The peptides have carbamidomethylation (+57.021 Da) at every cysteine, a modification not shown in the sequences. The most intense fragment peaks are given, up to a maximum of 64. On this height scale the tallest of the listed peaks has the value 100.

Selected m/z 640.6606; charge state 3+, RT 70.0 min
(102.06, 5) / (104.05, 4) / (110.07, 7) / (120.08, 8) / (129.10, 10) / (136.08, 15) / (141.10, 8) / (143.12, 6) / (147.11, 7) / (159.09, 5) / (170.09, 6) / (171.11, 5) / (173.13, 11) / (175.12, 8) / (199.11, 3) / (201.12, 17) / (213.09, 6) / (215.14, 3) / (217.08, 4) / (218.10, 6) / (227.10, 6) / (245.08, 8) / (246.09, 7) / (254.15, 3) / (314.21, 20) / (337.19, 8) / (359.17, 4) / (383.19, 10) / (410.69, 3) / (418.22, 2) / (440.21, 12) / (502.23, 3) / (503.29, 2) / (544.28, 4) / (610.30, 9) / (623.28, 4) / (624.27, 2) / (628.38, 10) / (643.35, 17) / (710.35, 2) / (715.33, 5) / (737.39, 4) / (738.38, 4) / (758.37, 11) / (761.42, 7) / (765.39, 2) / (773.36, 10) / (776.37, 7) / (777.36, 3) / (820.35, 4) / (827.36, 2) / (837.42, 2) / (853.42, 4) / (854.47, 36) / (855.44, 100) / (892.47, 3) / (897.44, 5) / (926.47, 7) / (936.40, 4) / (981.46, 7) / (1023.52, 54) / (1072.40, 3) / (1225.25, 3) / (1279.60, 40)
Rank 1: NMIGPGIDVPAPDVNTGPR
Confidence: 99%
Modified residues: none
Chemical formula: C82H134N24O27S
Theoretical neutral mass: 1918.9571 Da
Share of listed intensity explained: 41%
Protein: Glutamate dehydrogenase (bb8, Q9VCN3)
Neutral mass: 1918.960 Da
Residues whose order the peaks leave open: N1-M2, G4-V9, N15-P18
Identified fragments: y1 175.12; y5 544.28; y6 643.35; y7 758.37; y8 855.44; y9 926.47; y10 1023.52; b2 246.09; b3 359.17; b9 897.44; y8-H2O 837.42; y12-H2O++ 610.30; a2 218.10; int(PGID) 383.19; immonium M 104.05

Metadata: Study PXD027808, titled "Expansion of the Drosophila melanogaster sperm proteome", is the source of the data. Species sampled: Drosophila melanogaster. Recorded for this sample: strain: w1118; material: sperm from seminal vesicles; time: 7 days old; medium: cornmeal medium. Digestion was done with trypsin. The instrument was Q Exactive.